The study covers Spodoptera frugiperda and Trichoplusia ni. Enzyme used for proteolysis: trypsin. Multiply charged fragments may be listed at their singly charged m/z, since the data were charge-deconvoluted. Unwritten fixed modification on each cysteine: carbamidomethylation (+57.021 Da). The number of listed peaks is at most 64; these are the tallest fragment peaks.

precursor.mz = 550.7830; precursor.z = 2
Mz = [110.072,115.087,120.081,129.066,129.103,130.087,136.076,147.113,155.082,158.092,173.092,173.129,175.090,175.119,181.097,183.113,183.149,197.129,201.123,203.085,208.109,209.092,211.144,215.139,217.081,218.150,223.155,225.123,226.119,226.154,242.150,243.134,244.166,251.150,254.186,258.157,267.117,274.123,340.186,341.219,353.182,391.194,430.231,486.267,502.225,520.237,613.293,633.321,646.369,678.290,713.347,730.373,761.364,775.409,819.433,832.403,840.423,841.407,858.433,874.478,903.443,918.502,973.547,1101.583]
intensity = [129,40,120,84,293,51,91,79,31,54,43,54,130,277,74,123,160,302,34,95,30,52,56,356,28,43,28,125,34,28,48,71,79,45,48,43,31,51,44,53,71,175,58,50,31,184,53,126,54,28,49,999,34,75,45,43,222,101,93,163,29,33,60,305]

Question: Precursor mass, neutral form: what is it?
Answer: Subtract 1.00728 from the m/z and multiply the result by 2: 1099.551 Da.

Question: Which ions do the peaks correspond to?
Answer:
175.119 y_1+
391.194 y_3+
520.237 y_4+
633.321 y_5+
730.373 y_6+
858.433 y_7+
486.267 y_8++
243.134 b_2+
158.092 y_1-NH3+
502.225 y_4-H2O+
713.347 y_6-NH3+
840.423 y_7-H2O+
841.407 y_7-NH3+
225.123 b_2-H2O+
353.182 b_3-H2O+
215.139 a_2+
183.149 internal-PI-CO
211.144 internal-PI
217.081 internal-ES
226.119 internal-QP
242.150 internal-IQ
340.186 internal-PIE

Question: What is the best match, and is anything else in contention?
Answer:
1) EIQPIESER (99%)

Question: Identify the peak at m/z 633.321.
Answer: Peak at m/z 633.321, assigned y_5+: the last 5 residues (IESER), charge 1+.